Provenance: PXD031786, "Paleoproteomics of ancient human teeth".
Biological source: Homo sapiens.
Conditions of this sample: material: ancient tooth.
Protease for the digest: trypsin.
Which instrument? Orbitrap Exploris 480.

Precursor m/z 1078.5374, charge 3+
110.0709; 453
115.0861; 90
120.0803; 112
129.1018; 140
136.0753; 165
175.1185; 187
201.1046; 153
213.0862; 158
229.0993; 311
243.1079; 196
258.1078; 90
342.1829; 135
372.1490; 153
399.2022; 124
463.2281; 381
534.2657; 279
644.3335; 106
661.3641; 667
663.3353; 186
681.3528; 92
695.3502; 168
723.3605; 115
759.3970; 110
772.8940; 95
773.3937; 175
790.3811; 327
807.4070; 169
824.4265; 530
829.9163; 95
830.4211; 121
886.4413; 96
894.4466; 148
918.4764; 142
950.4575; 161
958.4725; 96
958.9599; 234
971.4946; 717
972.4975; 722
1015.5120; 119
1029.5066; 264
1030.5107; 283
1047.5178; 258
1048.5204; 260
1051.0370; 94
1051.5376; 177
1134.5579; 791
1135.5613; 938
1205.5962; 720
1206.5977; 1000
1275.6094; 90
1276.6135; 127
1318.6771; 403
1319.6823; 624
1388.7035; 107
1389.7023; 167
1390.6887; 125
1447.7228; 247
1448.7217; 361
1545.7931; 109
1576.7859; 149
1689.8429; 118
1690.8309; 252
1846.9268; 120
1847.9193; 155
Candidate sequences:
- [Delta:H(2)C(2)]-EGIHAQQKEPMIGVNQELAYFYPELFR - fairly high, 85%
Calculated monoisotopic mass: 3232.6016 Da
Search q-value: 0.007
Species: Bos taurus
Explained peaks: y1 = 175.1185 | y5 = 661.3641 | y6 = 824.4265 | y7 = 971.4946 | y8 = 1134.5579 | y9 = 1205.5962 | y10 = 1318.6771 | y11 = 1447.7228 | b2 = 213.0862 | b4 = 463.2281 | b5 = 534.2657 | b7 = 790.3811 | b8 = 918.4764 | b9 = 1047.5178 | b11 = 1275.6094 | b12 = 1388.7035 | b13^2 = 723.3605 | b14^2 = 772.8940 | b15^2 = 829.9163 | b17^2 = 958.4725 | y5-NH3 = 644.3335 | y6-NH3 = 807.4070 | y14-NH3^2 = 886.4413 | b9-H2O = 1029.5066 | int PM-CO = 201.1046 | int PM = 229.0993 | int NQ = 243.1079 | int QE = 258.1078 | int PMI = 342.1829 | int NQE = 372.1490 | int PMIG = 399.2022 | imm. H = 110.0709 | imm. F = 120.0803 | imm. Y = 136.0753 | b14^2 13C = 773.3937 | b15^2 13C = 830.4211 | y7 13C = 972.4975 | b9-H2O 13C = 1030.5107 | b9 13C = 1048.5204 | y8 13C = 1135.5613 | y9 13C = 1206.5977 | b11 13C = 1276.6135 | y10 13C = 1319.6823 | b12 13C = 1389.7023 | y11 13C = 1448.7217